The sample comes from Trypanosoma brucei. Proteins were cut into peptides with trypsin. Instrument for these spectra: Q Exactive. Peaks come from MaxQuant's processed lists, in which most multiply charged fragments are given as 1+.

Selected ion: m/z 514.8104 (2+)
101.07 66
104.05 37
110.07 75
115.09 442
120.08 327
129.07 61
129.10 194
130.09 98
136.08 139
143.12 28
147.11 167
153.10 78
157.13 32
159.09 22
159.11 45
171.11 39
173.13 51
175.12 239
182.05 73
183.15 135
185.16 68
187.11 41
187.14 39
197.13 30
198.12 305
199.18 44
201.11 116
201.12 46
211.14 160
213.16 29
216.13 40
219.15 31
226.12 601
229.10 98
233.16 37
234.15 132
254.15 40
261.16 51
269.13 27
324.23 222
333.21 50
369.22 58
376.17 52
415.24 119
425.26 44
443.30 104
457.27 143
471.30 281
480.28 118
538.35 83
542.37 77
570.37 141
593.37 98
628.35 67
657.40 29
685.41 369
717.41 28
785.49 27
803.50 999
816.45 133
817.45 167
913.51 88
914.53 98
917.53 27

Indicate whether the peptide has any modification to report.
No.

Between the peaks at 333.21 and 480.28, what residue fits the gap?
The residue mass of phenylalanine (F) is 147.07, which matches the gap of 147.07.

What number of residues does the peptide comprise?
Residues: 9.

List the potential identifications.
PQPLLFVSK (confident)

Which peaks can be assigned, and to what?
147.11 [y1], 234.15 [y2], 333.21 [y3], 480.28 [y4], 593.37 [y5], 803.50 [y7], 226.12 [b2], 129.10 [y1-H2O], 130.09 [y1-NH3], 216.13 [y2-H2O], 785.49 [y7-H2O], 914.53 [y8-NH3], 198.12 [a2], 159.11 [internal-VS-CO], 183.15 [internal-PL-CO], 187.11 [internal-VS], 211.14 [internal-PL], 233.16 [internal-LF-CO], 261.16 [internal-LF], 324.23 [internal-PLL], 471.30 [internal-PLLF], 570.37 [internal-PLLFV], 657.40 [internal-PLLFVS], 101.07 [Q immonium], 120.08 [F immonium]

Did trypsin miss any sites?
It has none.

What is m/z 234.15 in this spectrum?
The signal at m/z 234.15 corresponds to y2, namely the last 2 residues (SK), charge 1+.

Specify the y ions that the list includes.
y1, y2, y3, y4, y5 and y7.

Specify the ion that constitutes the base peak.
It is y7 at m/z 803.50: the last 7 residues (PLLFVSK), charge 1+.